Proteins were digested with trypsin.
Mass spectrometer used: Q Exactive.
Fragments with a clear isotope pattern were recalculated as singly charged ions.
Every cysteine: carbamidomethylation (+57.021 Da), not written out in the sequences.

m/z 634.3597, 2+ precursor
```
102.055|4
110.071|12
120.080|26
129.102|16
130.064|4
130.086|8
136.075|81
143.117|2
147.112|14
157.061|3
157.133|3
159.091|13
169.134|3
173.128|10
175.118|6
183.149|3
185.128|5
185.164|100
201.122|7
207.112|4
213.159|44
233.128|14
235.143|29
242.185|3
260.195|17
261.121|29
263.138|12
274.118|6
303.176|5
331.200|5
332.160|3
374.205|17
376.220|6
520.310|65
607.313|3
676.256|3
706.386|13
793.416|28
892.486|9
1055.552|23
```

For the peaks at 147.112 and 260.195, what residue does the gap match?
The gap comes to 113.083. The residue that fits is leucine or isoleucine (L/I), residue mass 113.084.

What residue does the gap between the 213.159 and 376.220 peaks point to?
Subtraction gives 163.061, which matches the residue mass of tyrosine (Y) (163.063).

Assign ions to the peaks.
147.112 -> y1 +K, 260.195 -> y2 +L, 520.310 -> y4 +PY, 706.386 -> y5 +W, 793.416 -> y6 +S, 892.486 -> y7 +V, 1055.552 -> y8 +Y, 213.159 -> b2 +IV, 376.220 -> b3 +Y, 129.102 -> y1-H2O, 130.086 -> y1-NH3, 242.185 -> y2-H2O, 185.164 -> a2, 233.128 -> internal-PY-CO, 235.143 -> internal-VY-CO, 261.121 -> internal-PY, 263.138 -> internal-VY, 274.118 -> internal-SW, 374.205 -> internal-PYL, 136.075 -> imm. Y, 159.091 -> imm. W

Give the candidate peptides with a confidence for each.
IVYVSWPYLK
Confidence in the match: almost certain

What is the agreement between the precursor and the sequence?
The theoretical m/z is 634.3579, which gives an error of +2.8 ppm.

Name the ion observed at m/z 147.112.
The peak at m/z 147.112 belongs to y1, i.e. the last residue (K), charge 1+.

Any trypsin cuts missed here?
No missed sites.